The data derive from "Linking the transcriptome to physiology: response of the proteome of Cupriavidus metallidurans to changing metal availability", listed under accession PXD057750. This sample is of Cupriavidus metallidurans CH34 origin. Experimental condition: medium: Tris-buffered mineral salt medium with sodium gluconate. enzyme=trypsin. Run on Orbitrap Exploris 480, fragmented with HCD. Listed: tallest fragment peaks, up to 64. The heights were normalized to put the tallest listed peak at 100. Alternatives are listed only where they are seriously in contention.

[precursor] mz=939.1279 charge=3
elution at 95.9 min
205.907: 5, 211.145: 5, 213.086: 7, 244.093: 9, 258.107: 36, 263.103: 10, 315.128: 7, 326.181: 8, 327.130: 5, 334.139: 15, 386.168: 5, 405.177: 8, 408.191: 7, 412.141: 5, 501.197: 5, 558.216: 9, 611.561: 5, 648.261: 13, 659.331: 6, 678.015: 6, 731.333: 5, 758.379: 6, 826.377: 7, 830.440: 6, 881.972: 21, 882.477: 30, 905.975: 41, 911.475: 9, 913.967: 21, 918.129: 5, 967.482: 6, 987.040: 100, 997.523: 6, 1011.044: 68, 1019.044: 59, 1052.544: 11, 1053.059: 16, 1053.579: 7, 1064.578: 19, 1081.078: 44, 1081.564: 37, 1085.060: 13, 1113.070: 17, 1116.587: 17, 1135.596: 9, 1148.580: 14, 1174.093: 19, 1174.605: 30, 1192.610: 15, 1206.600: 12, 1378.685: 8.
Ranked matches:
* DAAFDAGM(ox)PIPAQMYRPGAAGPVATPAR (60%)
* DAAFDAGMPIPAQM(ox)YRPGAAGPVATPAR (30%)
Localization is not certain.
Protein: Enzyme (Rmet_4770, Q1LDZ4) | Neutral mass: 2814.362 Da
Annotation (best match): 1011.04 -> y20 2+ | 905.98 -> y18 2+ | 258.11 -> b3 | 1064.58 -> y12 | 1116.59 -> y23-CH4SO 2+ | 1113.07 -> y22 2+ | 334.14 -> internal AFD | 1148.58 -> y23 2+ | 648.26 -> b7 | 244.09 -> internal DAG | 405.18 -> b4 | 326.18 -> y3-NH3